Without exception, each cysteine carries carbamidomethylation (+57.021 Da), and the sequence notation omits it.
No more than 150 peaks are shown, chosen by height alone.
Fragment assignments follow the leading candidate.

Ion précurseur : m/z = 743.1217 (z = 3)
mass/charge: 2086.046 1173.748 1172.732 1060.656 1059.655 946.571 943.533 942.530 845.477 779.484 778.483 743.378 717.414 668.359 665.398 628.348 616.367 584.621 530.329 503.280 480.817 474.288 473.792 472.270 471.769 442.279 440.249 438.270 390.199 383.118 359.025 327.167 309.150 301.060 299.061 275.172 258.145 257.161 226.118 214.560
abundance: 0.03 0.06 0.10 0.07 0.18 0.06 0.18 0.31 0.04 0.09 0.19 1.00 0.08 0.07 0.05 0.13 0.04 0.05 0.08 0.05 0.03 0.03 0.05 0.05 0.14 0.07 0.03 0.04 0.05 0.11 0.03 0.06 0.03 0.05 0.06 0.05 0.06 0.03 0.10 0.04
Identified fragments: y2 +QK = 275.17, y3 +D = 390.20, y4 +L = 503.28, y5 +L = 616.37, y6 +T = 717.41, y7 +Q = 845.48, y8 +P = 942.53, y8++ = 471.77, b5 = 665.40, b6 +L = 778.48, b7++ +P = 438.27, b9 +LA = 1059.66, b9++ = 530.33, b10 +L = 1172.73, y2-H2O = 257.16, y2-NH3 = 258.15, int(PQ) = 226.12, int(PQT) = 327.17, int(LPQT) = 440.25, int(PQTLLD) = 668.36, y8++ iso1 = 472.27, b6 iso1 = 779.48, y8 iso1 = 943.53, b9 iso1 = 1060.66
First choice: LLK(lac)THLPLALLPQTLLDQK
Estimated confidence: 85%
Other possibilities: none close
Mass error: +3.6 ppm
Matched intensity: 54%
Bonds covered: 12 of 18
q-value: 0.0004
Observed mass: 2226.343 Da

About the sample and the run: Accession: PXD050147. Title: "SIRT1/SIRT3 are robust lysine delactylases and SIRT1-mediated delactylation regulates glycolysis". The sample material stems from Homo sapiens. Sample conditions: strain: HepG2; material: cells; health: hepatoblastoma; genotype: SIRT1 knockout; extract: lysine lactylation peptide enrichment (pan anti-Kla). Proteins were proteolysed with trypsin. Run on Q Exactive HF, fragmented with HCD.